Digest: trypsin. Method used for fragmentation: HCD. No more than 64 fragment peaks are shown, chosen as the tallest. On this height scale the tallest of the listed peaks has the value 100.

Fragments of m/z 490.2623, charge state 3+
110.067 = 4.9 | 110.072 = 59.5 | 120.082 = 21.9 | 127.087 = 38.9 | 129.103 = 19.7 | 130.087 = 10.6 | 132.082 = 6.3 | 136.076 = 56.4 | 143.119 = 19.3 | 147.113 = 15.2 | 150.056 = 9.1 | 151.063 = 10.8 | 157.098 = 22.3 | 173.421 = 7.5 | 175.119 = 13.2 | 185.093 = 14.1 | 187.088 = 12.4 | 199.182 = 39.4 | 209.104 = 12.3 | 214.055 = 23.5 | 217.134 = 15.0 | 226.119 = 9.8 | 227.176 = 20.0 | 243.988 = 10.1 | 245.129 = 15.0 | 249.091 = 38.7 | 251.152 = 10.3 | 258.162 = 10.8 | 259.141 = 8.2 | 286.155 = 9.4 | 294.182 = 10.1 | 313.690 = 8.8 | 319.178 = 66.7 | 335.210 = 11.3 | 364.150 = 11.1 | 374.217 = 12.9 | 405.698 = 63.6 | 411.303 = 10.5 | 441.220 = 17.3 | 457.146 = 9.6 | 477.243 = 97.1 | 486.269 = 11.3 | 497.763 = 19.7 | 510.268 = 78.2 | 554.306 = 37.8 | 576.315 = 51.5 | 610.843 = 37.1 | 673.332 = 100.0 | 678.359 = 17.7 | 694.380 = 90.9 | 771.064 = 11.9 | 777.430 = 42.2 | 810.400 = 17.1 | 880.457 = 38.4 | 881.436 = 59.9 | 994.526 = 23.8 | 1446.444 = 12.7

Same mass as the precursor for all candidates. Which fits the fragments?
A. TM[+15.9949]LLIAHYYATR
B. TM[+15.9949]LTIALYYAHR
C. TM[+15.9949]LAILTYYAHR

Chosen: A (TM[+15.9949]LLIAHYYATR).

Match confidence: 0.99
Annotation: 110.072 immonium H | 136.076 immonium Y | 175.119 y1 | 185.093 b2-CH4SO | 199.182 LL-CO internal | 209.104 AH internal | 227.176 LL internal | 249.091 b2 | 258.162 y2-H2O | 259.141 y2-NH3 | 405.698 y6^2 | 441.220 y7^2 | 497.763 y8^2 | 510.268 y4 | 554.306 y9^2 | 610.843 y10^2 | 673.332 y5 | 810.400 y6 | 881.436 y7 | 994.526 y8